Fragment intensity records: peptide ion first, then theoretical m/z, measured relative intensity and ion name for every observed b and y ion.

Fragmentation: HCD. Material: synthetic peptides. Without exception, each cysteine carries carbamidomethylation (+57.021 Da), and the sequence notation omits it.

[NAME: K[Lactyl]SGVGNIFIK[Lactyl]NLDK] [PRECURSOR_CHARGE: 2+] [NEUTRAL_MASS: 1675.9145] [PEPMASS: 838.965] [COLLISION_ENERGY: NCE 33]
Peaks
147.113 [16] = y1
262.140 [27] = y2
288.155 [51] = b2
345.177 [89] = b3
375.224 [14] = y3
438.235 [1] = b8^2
444.245 [17] = b4
489.267 [50] = y4
501.267 [5] = b5
615.310 [10] = b6
689.383 [85] = y5
728.394 [14] = b7
765.912 [3] = b13^2
802.467 [43] = y6
875.462 [3] = b8
949.535 [95] = y7
988.546 [4] = b9
1062.619 [29] = y8
1176.662 [19] = y9
1188.662 [3] = b10
1233.684 [100] = y10
1332.752 [12] = y11
1389.774 [44] = y12
1476.806 [30] = y13
1530.816 [9] = b13
//

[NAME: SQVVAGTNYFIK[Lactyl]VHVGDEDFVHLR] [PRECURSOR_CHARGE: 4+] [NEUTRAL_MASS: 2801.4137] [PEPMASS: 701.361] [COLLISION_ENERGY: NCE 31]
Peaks
175.119 [15] = y1
216.098 [100] = b2
288.203 [9] = y2
315.166 [32] = b3
336.203 [1] = y5^2
393.716 [1] = y6^2
414.235 [4] = b4
425.262 [7] = y3
485.272 [6] = b5
542.293 [3] = b6
628.332 [14] = y15^3
662.326 [18] = y11^2
711.860 [8] = y12^2
740.396 [6] = b13^2
757.384 [1] = b8
773.390 [11] = y19^3
793.394 [4] = b21^3
811.918 [7] = y13^2
863.115 [3] = y22^3
868.460 [24] = y14^2
915.468 [9] = y7
920.447 [2] = b9
941.994 [22] = y15^2
944.484 [14] = b17^2
1023.526 [7] = y16^2
1030.495 [2] = y8
1066.518 [1] = b19^2
1080.547 [8] = y17^2
1087.517 [22] = y9
1159.582 [5] = y19^2
1186.585 [7] = y10
1195.100 [6] = y20^2
1244.635 [10] = y21^2
1323.644 [3] = y11
1422.712 [2] = y12
1735.913 [1] = y14
//

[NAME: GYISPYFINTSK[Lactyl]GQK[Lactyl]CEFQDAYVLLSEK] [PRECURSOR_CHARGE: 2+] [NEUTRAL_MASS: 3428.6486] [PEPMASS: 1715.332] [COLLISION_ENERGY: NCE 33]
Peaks
147.113 [26] = y1
276.155 [19] = y2
334.176 [23] = b3
363.187 [100] = y3
421.208 [38] = b4
476.271 [82] = y4
589.356 [95] = y5
688.424 [58] = y6
828.393 [36] = b7
851.487 [38] = y7
922.524 [40] = y8
941.477 [38] = b8
1037.551 [35] = y9
//

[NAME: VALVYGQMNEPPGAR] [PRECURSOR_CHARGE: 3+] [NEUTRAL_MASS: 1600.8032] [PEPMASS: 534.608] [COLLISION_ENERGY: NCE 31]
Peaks
171.113 [18] = b2
175.119 [60] = y1
200.619 [4] = y4^2
246.156 [3] = y2
249.145 [39] = y5^2
284.197 [31] = b3
303.178 [9] = y3
313.666 [1] = y6^2
383.265 [9] = b4
400.230 [47] = y4
497.283 [100] = y5
500.237 [1] = y9^2
546.329 [3] = b5
626.326 [9] = y6
731.409 [2] = b7
740.369 [17] = y7
751.875 [34] = y14^2
862.449 [3] = b8
871.409 [14] = y8
976.492 [1] = b9
999.468 [1] = y9
1056.489 [4] = y10
1219.552 [1] = y11
1318.621 [1] = y12
//

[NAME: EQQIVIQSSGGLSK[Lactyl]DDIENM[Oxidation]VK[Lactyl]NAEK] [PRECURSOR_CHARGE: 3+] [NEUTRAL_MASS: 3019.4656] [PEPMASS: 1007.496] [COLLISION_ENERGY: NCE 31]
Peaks
147.113 [52] = y1
258.108 [25] = b2
276.155 [46] = y2
331.179 [1] = y5^2
347.193 [44] = y3
380.714 [8] = y6^2
386.167 [61] = b3
454.231 [25] = y7^2
461.235 [100] = y4
499.251 [60] = b4
511.253 [9] = y8^2
575.774 [3] = y9^2
598.320 [50] = b5
661.352 [62] = y5
711.404 [47] = b6
747.343 [10] = y12^2
760.420 [48] = y6
764.404 [1] = b14^2
839.462 [17] = b7
847.401 [8] = y13^2
890.917 [9] = y14^2
907.455 [19] = y7
926.494 [15] = b8
947.459 [6] = y15^2
975.970 [15] = y16^2
1004.481 [12] = y17^2
1013.526 [1] = b9
1021.498 [50] = y8
1047.997 [13] = y18^2
1127.569 [8] = b11
1150.541 [97] = y9
1155.542 [9] = y20^2
1212.084 [5] = y21^2
1240.653 [9] = b12
1263.625 [21] = y10
1327.685 [5] = b13
1337.647 [1] = b23^2
1378.652 [25] = y11
1493.679 [38] = y12
1693.795 [5] = y13
1780.827 [8] = y14
1870.939 [1] = b17
//

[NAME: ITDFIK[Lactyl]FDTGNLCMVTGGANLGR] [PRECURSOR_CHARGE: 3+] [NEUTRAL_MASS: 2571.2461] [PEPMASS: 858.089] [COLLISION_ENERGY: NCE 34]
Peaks
175.119 [10] = y1
215.139 [6] = b2
232.140 [8] = y2
330.166 [12] = b3
345.224 [4] = y3
459.267 [6] = y4
477.234 [18] = b4
530.305 [5] = y5
587.326 [20] = y6
590.318 [9] = b5
644.347 [64] = y7
662.825 [1] = b11^2
719.367 [2] = b12^2
745.395 [100] = y8
790.435 [11] = b6
844.464 [43] = y9
937.503 [6] = b7
975.504 [33] = y10
1052.530 [3] = b8
1153.578 [2] = b9
1210.599 [2] = b10
1324.642 [7] = b11
1437.726 [5] = b12
//